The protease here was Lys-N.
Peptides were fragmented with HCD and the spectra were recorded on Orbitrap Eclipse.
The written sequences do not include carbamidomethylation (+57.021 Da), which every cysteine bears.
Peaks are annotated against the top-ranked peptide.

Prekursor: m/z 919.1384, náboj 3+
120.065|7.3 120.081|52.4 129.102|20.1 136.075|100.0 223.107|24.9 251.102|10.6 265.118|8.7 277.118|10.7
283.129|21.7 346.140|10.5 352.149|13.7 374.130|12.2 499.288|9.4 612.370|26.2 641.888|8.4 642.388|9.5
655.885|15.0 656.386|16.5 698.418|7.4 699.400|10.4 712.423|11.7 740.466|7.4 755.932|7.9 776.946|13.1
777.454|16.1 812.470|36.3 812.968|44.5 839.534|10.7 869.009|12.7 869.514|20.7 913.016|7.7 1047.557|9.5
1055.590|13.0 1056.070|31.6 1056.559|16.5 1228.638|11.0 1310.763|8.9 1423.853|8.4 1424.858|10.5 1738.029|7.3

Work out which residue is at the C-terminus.
Threonine (T).

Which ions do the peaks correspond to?
120.065 = y1 +T, 283.129 = y2 +Y, 499.288 = b4, 612.370 = b5 +I, 740.466 = b6 +K, 839.534 = b7 +V, 1310.763 = b11, 655.885 = b11^2+, 1423.853 = b12 +I, 712.423 = b12^2+, 776.946 = b13^2+ +E, 812.470 = b14^2+ +A, 869.009 = b15^2+ +I, 265.118 = y2-H2O, 352.149 = y3-H2O, 120.081 = b2-H2O^2+, 1228.638 = b22-NH3^2+, 223.107 = int. SY-CO, 251.102 = int. SY, 277.118 = int. FE, 374.130 = int. SNGD, 136.075 = immonium Y, 656.386 = b11^2+ isotope, 777.454 = b13^2+ isotope, 812.968 = b14^2+ isotope, 869.514 = b15^2+ isotope, 1424.858 = b12 isotope

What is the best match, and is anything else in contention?
KQEIIKVTEQLIEAISNGDFESYT
Match probability: 99%
Other candidates: none

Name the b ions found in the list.
b4, b5, b6, b7, b11, b12, b13, b14 and b15.

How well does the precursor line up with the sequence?
Calculation gives m/z 919.1394, hence an error of -1.1 ppm.